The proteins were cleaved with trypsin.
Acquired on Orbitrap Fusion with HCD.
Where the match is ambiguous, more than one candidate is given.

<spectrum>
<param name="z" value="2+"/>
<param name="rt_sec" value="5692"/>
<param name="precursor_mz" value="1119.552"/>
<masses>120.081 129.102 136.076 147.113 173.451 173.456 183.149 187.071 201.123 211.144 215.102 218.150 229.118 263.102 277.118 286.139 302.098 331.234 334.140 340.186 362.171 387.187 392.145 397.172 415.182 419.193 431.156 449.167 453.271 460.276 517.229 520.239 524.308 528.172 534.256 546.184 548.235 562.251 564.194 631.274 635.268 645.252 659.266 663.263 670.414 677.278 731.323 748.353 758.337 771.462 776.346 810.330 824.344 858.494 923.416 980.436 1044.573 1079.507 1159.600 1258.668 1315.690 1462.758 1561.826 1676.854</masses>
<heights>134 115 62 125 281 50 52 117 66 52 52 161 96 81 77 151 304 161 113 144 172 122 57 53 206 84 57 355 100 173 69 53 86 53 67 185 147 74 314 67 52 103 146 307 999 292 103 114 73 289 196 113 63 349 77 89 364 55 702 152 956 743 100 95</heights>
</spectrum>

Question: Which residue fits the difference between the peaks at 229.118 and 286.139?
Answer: The match is glycine (G): gap 57.021, residue mass 57.021.

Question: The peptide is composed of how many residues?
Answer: 20 residues.

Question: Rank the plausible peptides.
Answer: IDGEFDVFGVDWSTPIELAK (prob. 99%)

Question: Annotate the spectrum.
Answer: 670.414 y6 | 1315.690 y12 | 1462.758 y13 | 1159.600 y10 | 1044.573 y9 | 449.167 internal-DGEF | 858.494 y8 | 302.098 internal-DGE | 677.278 b6 | 771.462 y7 | 415.182 b4 | 776.346 b7 | 460.276 y4 | 362.171 internal-FDV | 331.234 y3 | 218.150 y2 | 1258.668 y11 | 286.139 b3 | 659.266 b6-H2O | 340.186 internal-PIE | 120.081 immonium F | 147.113 y1 | 387.187 a4 | 187.071 internal-GE | 129.102 y1-H2O | 748.353 a7 | 334.140 internal-GEF | 453.271 internal-PIEL | 1561.826 y14 | 229.118 b2 | 1676.854 y15 | 980.436 b9 | 524.308 internal-PIELA | 419.193 internal-DVFG | 263.102 internal-FD | 277.118 internal-EF | 923.416 b8 | 562.251 b5 | 758.337 b7-H2O | 534.256 a5 | 201.123 a2 | 392.145 internal-EFD | 1079.507 b10 | 397.172 b4-H2O | 183.149 internal-PI-CO | 211.144 internal-PI | 215.102 internal-DV

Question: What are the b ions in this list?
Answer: b2, b3, b4, b5, b6, b7, b8, b9 and b10.

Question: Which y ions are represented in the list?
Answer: y1, y2, y3, y4, y6, y7, y8, y9, y10, y11, y12, y13, y14 and y15.